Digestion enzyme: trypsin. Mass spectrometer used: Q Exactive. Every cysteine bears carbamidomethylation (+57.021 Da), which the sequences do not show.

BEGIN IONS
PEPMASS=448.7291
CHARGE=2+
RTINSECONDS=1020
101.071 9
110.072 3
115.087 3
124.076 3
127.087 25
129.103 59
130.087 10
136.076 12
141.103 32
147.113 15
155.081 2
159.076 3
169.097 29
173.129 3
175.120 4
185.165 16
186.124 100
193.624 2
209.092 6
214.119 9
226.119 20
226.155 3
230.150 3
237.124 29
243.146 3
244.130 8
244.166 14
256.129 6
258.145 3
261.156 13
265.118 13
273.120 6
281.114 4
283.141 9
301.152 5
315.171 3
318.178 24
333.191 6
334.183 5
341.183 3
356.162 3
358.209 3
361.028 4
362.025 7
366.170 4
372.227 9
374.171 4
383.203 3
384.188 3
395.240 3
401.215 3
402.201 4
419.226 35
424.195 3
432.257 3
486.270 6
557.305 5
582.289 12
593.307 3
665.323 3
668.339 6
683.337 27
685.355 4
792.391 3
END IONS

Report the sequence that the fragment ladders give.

The neutral mass calculated from the precursor m/z 448.7291 and charge 2+ is 895.444 Da.

Starting from water plus a proton (19.018), the y series reads from the C-terminus:
y1 147.113: +128.095 = K
y2 261.156: +114.043 = N
y3 318.178: +57.022 = G
y4 419.226: +101.048 = T
y5 582.289: +163.063 = Y
y6 683.337: +101.048 = T
Whole peptide (MH+) minus the last y ion: 213.11 = a gap, perhaps G + R, or N + V

The b-ion series, read from the N-terminus, with a start of 1.007 (one proton):
b2 214.119: +213.112 = a gap, perhaps G + R, or N + V
b3 315.171: +101.052 = T

These steps get as far as (213.112 Da)TYTGNK, leaving the gaps open.

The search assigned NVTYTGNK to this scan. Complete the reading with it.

The gap of 213.112 is NV, calculated 213.111.
Its calculated mass is 895.440 Da, and the precursor gives 895.444.

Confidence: 99%
Ions assigned: 147.113: y1, 261.156: y2, 318.178: y3, 419.226: y4, 582.289: y5, 683.337: y6, 214.119: b2, 315.171: b3, 129.103: y1-H2O, 130.087: y1-NH3, 243.146: y2-H2O, 244.130: y2-NH3, 301.152: y3-NH3, 401.215: y4-H2O, 402.201: y4-NH3, 665.323: y6-H2O, 186.124: a2, 159.076: internal TG, 237.124: internal TY-CO, 265.118: internal TY, 273.120: internal TGN, 136.076: immonium Y